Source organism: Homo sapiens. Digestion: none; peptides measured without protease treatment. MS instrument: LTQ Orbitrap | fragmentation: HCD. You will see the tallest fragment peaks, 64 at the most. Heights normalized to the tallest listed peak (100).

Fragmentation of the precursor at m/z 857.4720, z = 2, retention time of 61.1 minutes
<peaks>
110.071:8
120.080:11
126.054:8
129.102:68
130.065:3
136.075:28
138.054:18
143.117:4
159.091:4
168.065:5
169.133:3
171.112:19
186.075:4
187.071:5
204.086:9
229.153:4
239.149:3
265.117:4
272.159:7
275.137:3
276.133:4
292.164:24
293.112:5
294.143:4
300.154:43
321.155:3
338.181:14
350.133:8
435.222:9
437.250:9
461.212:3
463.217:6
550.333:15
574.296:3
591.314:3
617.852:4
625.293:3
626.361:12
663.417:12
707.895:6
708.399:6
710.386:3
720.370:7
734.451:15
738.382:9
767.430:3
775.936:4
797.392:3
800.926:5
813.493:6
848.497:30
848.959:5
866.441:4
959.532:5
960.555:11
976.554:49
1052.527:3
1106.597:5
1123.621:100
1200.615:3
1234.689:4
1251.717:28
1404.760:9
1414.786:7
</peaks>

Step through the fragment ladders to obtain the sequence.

From precursor m/z 857.4720 and charge 2+, the neutral mass comes to 1712.929 Da.

y ions in order from the C-terminus, measured from water plus a proton (19.018):
y2 338.181: +319.163 = tentatively R + Y, order unknown
y3 437.250: +99.069 = V
y4 550.333: +113.083 = L/I
y5 663.417: +113.084 = L/I
y6 734.451: +71.034 = A
y7 848.497: +114.046 = N
y8 976.554: +128.057 = Q
y9 1123.621: +147.067 = F
y10 1251.717: +128.096 = K
y11 1414.786: +163.069 = Y
Step from the last y ion to MH+: 299.15 = tentatively L/I + W, order unknown

The b-ion series, read from the N-terminus, with a start of 1.007 (one proton):
b2 171.112: +170.105 = tentatively A + V, or G + L/I, order unknown
b3 300.154: +129.042 = E
b4 463.217: +163.063 = Y
b5 591.314: +128.097 = K
b6 738.382: +147.068 = F
b7 866.441: +128.059 = Q

From these steps alone: (170.105 Da)EYKFQNALLV(319.163 Da). L stands for leucine or isoleucine, which have the same mass.

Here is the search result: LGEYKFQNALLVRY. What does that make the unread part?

LG accounts for the 170.105 gap (calc. 170.106).
RY accounts for the 319.163 gap (calc. 319.164).
The whole peptide comes to 1712.925 Da, against 1712.929 measured.

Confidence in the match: 99%
Interpreted peaks: 1123.621 is y9; 976.554 is y8; 300.154 is b3; 848.497 is y7; 1251.717 is y10; 136.075 is Imm-Y; 292.164 is internal YK; 171.112 is b2; 550.333 is y4; 734.451 is y6; 338.181 is y2; 626.361 is y10 2+; 663.417 is y5; 120.080 is Imm-F; 738.382 is b6; 437.250 is y3; 435.222 is a4; 350.133 is internal GEY; 1414.786 is y11; 720.370 is b6-H2O; 272.159 is a3; 708.399 is y11 2+ iso1; 463.217 is b4; 707.895 is y11 2+; 959.532 is y8-NH3; 848.959 is prec-NH3 2+; 1106.597 is y9-NH3; 187.071 is internal GE; 800.926 is y13 2+; 293.112 is internal EY; 866.441 is b7; 276.133 is internal FQ; 265.117 is internal EY-CO; 143.117 is a2; 617.852 is y10-NH3 2+; 1234.689 is y10-NH3; 710.386 is a6; 321.155 is y2-NH3; 461.212 is internal FQNA; 591.314 is b5